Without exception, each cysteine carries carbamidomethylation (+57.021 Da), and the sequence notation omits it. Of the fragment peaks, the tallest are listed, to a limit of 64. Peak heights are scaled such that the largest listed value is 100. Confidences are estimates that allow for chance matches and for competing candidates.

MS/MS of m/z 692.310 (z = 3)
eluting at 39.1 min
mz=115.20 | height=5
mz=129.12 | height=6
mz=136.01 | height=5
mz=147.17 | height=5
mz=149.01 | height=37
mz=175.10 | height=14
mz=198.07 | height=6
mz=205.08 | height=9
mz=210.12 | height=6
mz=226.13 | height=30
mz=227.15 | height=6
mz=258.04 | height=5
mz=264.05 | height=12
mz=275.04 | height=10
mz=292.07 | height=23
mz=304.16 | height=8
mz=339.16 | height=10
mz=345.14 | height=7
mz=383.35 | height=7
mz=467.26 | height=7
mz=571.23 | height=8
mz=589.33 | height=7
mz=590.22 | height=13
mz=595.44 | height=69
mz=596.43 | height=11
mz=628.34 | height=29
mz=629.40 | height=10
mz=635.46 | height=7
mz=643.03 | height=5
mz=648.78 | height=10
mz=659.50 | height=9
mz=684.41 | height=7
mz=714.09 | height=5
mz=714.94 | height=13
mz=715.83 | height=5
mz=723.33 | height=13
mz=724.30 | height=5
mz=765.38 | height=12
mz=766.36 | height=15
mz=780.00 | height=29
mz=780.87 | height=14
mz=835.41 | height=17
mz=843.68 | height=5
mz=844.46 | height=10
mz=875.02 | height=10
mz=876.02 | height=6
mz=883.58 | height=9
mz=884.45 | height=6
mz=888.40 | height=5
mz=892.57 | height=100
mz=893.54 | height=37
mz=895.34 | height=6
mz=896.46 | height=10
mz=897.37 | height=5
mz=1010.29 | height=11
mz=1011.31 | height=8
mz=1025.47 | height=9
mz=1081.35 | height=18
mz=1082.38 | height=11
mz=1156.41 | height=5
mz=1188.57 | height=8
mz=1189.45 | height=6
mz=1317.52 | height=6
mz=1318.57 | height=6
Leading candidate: MCPQLQQ[+0.9840]YEMHGPEGLR - likely; or MCPQLQ[+0.9840]QYEMHGPEGLR - unlikely
These differ only in where the modification sits.
Protein match: Alpha-2-macroglobulin (A2M, P01023) | Position in protein: 688-704 | Taxon: Homo sapiens | Neutral mass: 2073.908 Da
Peak labels for the leading candidate: 175.10 -> y1, 345.14 -> y3, 571.23 -> y5, 628.34 -> y6, 765.38 -> y7, 383.35 -> y7^2, 896.46 -> y8, 1025.47 -> y9, 1188.57 -> y10, 1317.52 -> y11, 659.50 -> y11^2, 723.33 -> y12^2, 780.00 -> y13^2, 892.57 -> y15^2, 648.78 -> y16^3, 292.07 -> b2, 590.22 -> b9^2, 883.58 -> y15-H2O^2, 264.05 -> a2, 136.01 -> imm Y, 629.40 -> y6 M+1, 897.37 -> y8 M+1, 1189.45 -> y10 M+1, 1318.57 -> y11 M+1

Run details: Source organism: Homo sapiens. CSF (1 mL) taken before anesthetic administration, centrifuged within one hour, stored at -80 °C; label-free LC-MS/MS on an Orbitrap Fusion Lumos. Sample details: material: cerebrospinal fluid; clinical group: non-pregnant. Cleaved with trypsin. MS instrument: Orbitrap Fusion Lumos | fragmentation: HCD. The fragment scans are low resolution (about ±0.5 m/z).